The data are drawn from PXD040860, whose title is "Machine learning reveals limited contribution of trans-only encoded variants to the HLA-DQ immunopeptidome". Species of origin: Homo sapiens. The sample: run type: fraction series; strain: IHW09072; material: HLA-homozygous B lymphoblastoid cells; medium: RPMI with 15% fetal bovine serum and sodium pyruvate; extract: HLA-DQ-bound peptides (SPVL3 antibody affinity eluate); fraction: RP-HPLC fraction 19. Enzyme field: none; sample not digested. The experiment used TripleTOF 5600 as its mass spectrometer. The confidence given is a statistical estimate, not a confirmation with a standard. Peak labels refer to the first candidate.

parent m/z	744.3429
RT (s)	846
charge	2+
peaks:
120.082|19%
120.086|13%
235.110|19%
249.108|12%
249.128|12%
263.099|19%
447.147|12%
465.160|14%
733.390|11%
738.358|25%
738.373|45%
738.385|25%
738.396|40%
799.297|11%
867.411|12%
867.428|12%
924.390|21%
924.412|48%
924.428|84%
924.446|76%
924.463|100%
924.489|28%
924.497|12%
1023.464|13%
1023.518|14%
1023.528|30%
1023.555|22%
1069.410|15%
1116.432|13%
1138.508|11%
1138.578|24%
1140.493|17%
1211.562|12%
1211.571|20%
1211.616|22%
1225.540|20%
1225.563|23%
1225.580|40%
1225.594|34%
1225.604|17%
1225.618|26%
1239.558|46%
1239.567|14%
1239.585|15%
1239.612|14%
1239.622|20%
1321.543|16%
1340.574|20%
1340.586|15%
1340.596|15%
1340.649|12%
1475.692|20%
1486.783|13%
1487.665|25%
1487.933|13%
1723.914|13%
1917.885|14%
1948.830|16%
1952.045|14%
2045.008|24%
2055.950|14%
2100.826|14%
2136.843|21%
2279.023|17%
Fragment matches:
120.08,F immonium
235.11,a2
249.11,y2
263.10,b2
447.15,b4-H2O
465.16,b4
738.37,y6
867.43,y7
924.45,y8
1023.52,y9
1138.51,y10
1140.49,b10
1211.56,a11
1225.56,y11
1239.57,b11
1340.60,b12
1487.67,precursor
Match: FDSDVGEYRAVTE
Probability correct: 0.99
Other possibilities: -
Modified residues: none | Share of listed intensity explained: 25% | Backbone bonds with an ion: 9 of 12 | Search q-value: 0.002 | Residues the ladder does not order: F1-D2, Y8-A10